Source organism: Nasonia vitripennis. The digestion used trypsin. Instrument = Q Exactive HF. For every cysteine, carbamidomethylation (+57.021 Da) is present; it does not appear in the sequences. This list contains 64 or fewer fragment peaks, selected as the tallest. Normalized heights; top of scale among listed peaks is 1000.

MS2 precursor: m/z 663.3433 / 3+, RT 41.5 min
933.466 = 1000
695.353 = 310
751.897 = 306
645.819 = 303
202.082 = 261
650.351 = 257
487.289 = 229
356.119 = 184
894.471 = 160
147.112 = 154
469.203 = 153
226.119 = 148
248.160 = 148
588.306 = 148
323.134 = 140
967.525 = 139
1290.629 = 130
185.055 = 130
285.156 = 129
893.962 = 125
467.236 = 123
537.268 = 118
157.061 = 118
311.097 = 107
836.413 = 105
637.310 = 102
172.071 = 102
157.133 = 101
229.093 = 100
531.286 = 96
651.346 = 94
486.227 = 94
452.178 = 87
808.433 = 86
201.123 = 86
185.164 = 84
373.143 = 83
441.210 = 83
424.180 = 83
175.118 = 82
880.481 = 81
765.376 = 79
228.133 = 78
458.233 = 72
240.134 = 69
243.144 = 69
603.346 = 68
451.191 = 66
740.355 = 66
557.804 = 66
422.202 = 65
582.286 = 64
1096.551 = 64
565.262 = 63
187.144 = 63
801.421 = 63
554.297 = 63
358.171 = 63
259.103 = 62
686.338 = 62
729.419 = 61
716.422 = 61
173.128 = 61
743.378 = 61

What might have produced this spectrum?
SNGNLLVN(+0.98)NKPADYPAATK [probable]; or SNGNLLVNN(+0.98)KPADYPAATK [unlikely]

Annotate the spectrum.
933.47,y9
695.35,y13(2+)
751.90,y14(2+)
645.82,y12(2+)
202.08,b2
650.35,y6
487.29,y5
356.12,b4-NH3
894.47,y17(2+) iso1
147.11,y1
469.20,b5-NH3
248.16,y2
588.31,y11(2+)
1290.63,y12
185.06,b2-NH3
285.16,int(GNL)
893.96,y17(2+)
467.24,y9(2+)
836.41,y8
637.31,y12-NH3(2+)
172.07,int(NG)
531.29,y10(2+)
486.23,b5
808.43,y15(2+)
373.14,b4
765.38,y7
228.13,int(NL)
458.23,y9-H2O(2+)
240.13,int(PAA)
243.14,int(NK)
582.29,b6-NH3
358.17,int(N(+0.98)NK)
259.10,b3
743.38,y14-NH3(2+)

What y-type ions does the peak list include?
y1, y2, y5, y6, y7, y8, y9, y10, y11, y12, y13, y14, y15 and y17.

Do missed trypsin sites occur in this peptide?
None present.

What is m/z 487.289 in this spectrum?
m/z 487.289 = y5; the last 5 residues (PAATK), charge 1+.